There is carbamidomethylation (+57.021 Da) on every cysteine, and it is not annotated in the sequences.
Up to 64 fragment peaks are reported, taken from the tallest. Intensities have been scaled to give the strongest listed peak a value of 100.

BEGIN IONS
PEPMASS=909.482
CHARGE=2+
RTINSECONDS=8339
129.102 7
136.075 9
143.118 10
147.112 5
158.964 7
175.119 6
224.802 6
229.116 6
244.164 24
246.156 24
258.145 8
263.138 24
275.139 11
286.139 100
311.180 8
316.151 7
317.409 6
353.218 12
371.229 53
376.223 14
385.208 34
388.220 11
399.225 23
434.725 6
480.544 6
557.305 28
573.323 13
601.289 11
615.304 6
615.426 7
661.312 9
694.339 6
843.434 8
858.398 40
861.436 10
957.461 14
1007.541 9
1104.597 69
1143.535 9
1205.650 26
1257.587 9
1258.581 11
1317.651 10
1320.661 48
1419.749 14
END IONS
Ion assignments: 147.112 -> y1 +K, 244.164 -> y2 +P, 573.323 -> y5 +ESL, 1007.541 -> y9, 1104.597 -> y10 +P, 1205.650 -> y11 +T, 1320.661 -> y12 +D, 1419.749 -> y13 +V, 229.116 -> b2 +LD, 286.139 -> b3 +G, 399.225 -> b4 +L, 129.102 -> y1-H2O, 258.145 -> a3, 371.229 -> a4, 316.151 -> int(VDT), 385.208 -> int(DGLV), 136.075 -> imm. Y
Hits:
1. LDGLVDTPTGYIESLPK - 99%
Mods: none; Elemental formula: C82H132N18O28; Theoretical neutral mass: 1816.9458 Da; Bonds covered: 10 of 16; Organism: Mus musculus; Order taken from the database: L1-D2, T9-I12, E13-L15

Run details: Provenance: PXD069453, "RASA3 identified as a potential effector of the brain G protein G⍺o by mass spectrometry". Material from Mus musculus was analysed. Sample details: material: whole brain lysate immunoprecipitate; treatment: anti-Gαo IP, GDP; dose: 100 µM nucleotide; extract: gel plug in-gel tryptic digest. Enzyme used for proteolysis: trypsin. Instrument: Q Exactive Plus, HCD.